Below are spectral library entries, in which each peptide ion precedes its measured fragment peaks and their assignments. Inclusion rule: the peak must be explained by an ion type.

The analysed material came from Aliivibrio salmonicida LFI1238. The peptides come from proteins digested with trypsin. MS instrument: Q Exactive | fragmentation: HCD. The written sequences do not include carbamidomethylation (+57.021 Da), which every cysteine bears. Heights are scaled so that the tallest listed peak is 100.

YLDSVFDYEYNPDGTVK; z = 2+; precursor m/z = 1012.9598
(147.113, 8)[y1] (159.113, 7)[int(SV-CO)] (187.107, 6)[int(SV)] (203.066, 14)[int(DS)] (213.087, 5)[int(PD)] (229.118, 7)[int(LD)] (246.181, 10)[y2] (249.159, 100)[a2] (251.102, 6)[int(DY-CO)] (263.102, 6)[int(FD)]
(265.118, 3)[int(YE-CO)] (270.108, 8)[int(PDG)] (277.154, 51)[b2] (278.113, 4)[int(YN)] (279.097, 6)[int(DY)] (284.124, 44)[int(DSV-H2O)] (293.113, 10)[int(YE)] (298.139, 16)[int(LDS-H2O)] (302.134, 20)[int(DSV)] (316.150, 8)[int(LDS)]
(327.131, 4)[int(NPD)] (347.229, 5)[y3] (362.171, 4)[int(VFD)] (371.156, 10)[int(PDGT)] (386.239, 11)[y4-H2O] (392.181, 38)[b3] (404.250, 44)[y4] (408.139, 6)[int(DYE)] (415.218, 3)[int(LDSV)] (426.165, 7)[int(FDY)]
(449.203, 5)[int(DSVF)] (451.217, 3)[a4] (456.176, 3)[int(YEY)] (461.203, 32)[b4-H2O] (470.224, 8)[int(PDGTV)] (479.212, 16)[b4] (519.276, 4)[y5] (550.287, 10)[a5] (555.208, 4)[int(FDYE)] (560.271, 8)[b5-H2O]
(578.282, 4)[b5] (584.269, 3)[y10-H2O++] (598.319, 13)[y6-H2O] (616.329, 87)[y6] (712.361, 3)[y7-H2O] (713.347, 6)[y7-NH3] (730.372, 29)[y7] (893.435, 29)[y8] (1004.470, 5)[y9-H2O] (1022.478, 21)[y9]
(1185.542, 26)[y10] (1283.549, 3)[y11-NH3] (1300.569, 27)[y11] (1429.627, 5)[y12-H2O] (1430.628, 6)[y12-H2O 13C] (1447.637, 48)[y12] (1546.703, 5)[y13] (1633.737, 4)[y14] (1748.765, 5)[y15] (1749.767, 6)[y15 13C]
Est. probability: 0.99

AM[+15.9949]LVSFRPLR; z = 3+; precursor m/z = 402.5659
(86.097, 62)[immonium L/I] (104.053, 8)[immonium M] (112.087, 6)[immonium R-NH3] (120.081, 13)[immonium F] (155.081, 32)[b2-CH4SO] (157.108, 2)[y1-H2O] (158.092, 3)[y1-NH3] (159.113, 2)[int(VS-CO)] (175.119, 31)[y1] (183.149, 4)[int(PL-CO)]
(185.165, 27)[int(LV-CO)] (187.107, 3)[int(VS)] (207.113, 6)[int(SF-CO)] (211.144, 3)[int(PL)] (213.160, 7)[int(LV)] (219.080, 20)[b2] (235.107, 3)[int(SF)] (268.165, 3)[b3-CH4SO] (332.164, 2)[b3] (344.717, 4)[y5++]
(368.229, 3)[y3-NH3] (379.720, 2)[y6-NH3++] (381.232, 27)[precursor-CH4SO+++] (385.255, 14)[y3] (388.232, 24)[y6++] (428.760, 2)[y7-H2O++] (437.766, 39)[y7++] (485.302, 2)[y8-H2O++] (494.308, 100)[y8++] (524.331, 4)[y4-NH3]
(535.827, 21)[y9-CH4SO++] (567.826, 7)[y9++] (671.398, 5)[y5-NH3] (758.430, 19)[y6-NH3] (775.455, 2)[y6] (857.497, 4)[y7-NH3]
Est. probability: 0.99

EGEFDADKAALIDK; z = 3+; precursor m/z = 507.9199
(120.081, 100)[immonium F] (129.102, 62)[y1-H2O] (130.086, 25)[y1-NH3] (147.113, 43)[y1] (157.133, 4)[int(AL-CO)] (159.076, 16)[a2] (169.061, 31)[b2-H2O] (185.128, 4)[int(AL)] (187.071, 15)[b2] (201.123, 4)[int(ID-CO)]
(229.118, 6)[int(ID)] (235.108, 5)[int(FD-CO)] (244.129, 15)[y2-H2O] (245.113, 3)[y2-NH3] (256.165, 6)[int(AAL)] (262.139, 60)[y2] (263.102, 12)[int(FD)] (298.103, 13)[b3-H2O] (302.098, 3)[int(DAD)] (315.166, 3)[int(ADK)]
(334.140, 2)[int(GEF)] (342.202, 2)[int(LID)] (357.213, 2)[y3-H2O] (369.249, 2)[int(AALI)] (371.227, 2)[y7-NH3++] (375.223, 35)[y3] (379.742, 7)[y7++] (384.260, 2)[int(KAAL)] (386.203, 4)[int(ADKA)] (437.255, 6)[y8++]
(445.172, 3)[b4-H2O] (449.166, 3)[int(GEFD)] (463.766, 2)[y9-H2O++] (472.774, 16)[y9++] (488.307, 13)[y4] (521.281, 3)[y10-H2O++] (530.287, 24)[y10++] (559.345, 14)[y5] (560.200, 4)[b5-H2O] (603.821, 13)[y11++]
(612.371, 3)[y6-H2O] (630.382, 21)[y6] (659.337, 3)[y12-H2O++] (696.851, 2)[y13++] (758.476, 6)[y7] (873.503, 3)[y8] (944.543, 3)[y9] (945.390, 2)[b9-H2O]
Est. probability: 0.99